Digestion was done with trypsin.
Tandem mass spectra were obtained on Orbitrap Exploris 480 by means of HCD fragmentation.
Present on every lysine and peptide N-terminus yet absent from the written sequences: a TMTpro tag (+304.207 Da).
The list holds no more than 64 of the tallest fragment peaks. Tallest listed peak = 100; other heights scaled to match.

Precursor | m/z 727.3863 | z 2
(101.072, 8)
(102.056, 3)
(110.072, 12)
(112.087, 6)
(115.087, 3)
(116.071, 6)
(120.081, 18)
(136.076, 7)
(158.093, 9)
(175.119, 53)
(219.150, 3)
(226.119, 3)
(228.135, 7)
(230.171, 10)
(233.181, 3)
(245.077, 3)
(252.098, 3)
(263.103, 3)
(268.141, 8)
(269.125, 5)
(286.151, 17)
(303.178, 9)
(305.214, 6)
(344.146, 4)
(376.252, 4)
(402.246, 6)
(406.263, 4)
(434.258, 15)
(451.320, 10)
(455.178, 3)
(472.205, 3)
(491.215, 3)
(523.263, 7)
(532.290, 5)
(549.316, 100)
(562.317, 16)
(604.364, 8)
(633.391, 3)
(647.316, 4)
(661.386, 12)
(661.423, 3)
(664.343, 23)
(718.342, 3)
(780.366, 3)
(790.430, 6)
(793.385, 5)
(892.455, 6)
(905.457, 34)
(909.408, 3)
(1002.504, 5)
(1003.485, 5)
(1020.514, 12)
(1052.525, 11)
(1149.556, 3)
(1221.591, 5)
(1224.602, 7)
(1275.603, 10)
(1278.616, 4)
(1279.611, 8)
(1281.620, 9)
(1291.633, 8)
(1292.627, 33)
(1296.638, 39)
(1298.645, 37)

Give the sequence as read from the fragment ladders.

With m/z 727.3863 and charge 2+, the precursor has a neutral mass of 1452.758 Da.

Reading the y ions from the C-terminus, with water plus a proton (19.018) as the start:
y1 175.119: +156.101 = R
y2 303.178: +128.059 = Q
y3 402.246: +99.068 = V
y4 549.316: +147.070 = F
y5 664.343: +115.027 = D
y6 793.385: +129.042 = E
y7 892.455: +99.070 = V
y8 1020.514: +128.059 = Q
Interval from the last y ion to the full peptide (MH+): 433.25 = E with the terminal +304.21

We read the b series from the N-terminus, starting from a proton (1.007):
b1 434.258: +433.251 = E with the terminal +304.21
b2 562.317: +128.059 = Q
b3 661.386: +99.069 = V
b4 790.430: +129.044 = E
b5 905.457: +115.027 = D
b6 1052.525: +147.068 = F
From the last b ion to the whole peptide (MH+, less water): 383.23 = a stretch of undetermined residues

The matching sequence is EQVEDFVQR, which has a calculated mass of 1452.753 Da.

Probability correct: 0.99
Ions assigned: [(101.072, "imm Q"), (102.056, "imm E"), (112.087, "imm R-NH3"), (120.081, "imm F"), (158.093, "y1-NH3+"), (175.119, "y1+"), (228.135, "internal-QV"), (245.077, "internal-ED"), (263.103, "internal-DF"), (286.151, "y2-NH3+"), (303.178, "y2+"), (305.214, "cleaved tag"), (344.146, "internal-VED"), (402.246, "y3+"), (406.263, "a1+"), (434.258, "b1+"), (472.205, "internal-QVED"), (491.215, "internal-VEDF"), (532.290, "y4-NH3+"), (549.316, "y4+"), (562.317, "b2+"), (633.391, "a3+"), (647.316, "y5-NH3+"), (661.386, "b3+"), (664.343, "y5+"), (790.430, "b4+"), (793.385, "y6+"), (892.455, "y7+"), (905.457, "b5+"), (1002.504, "y8-H2O+"), (1003.485, "y8-NH3+"), (1020.514, "y8+"), (1052.525, "b6+")]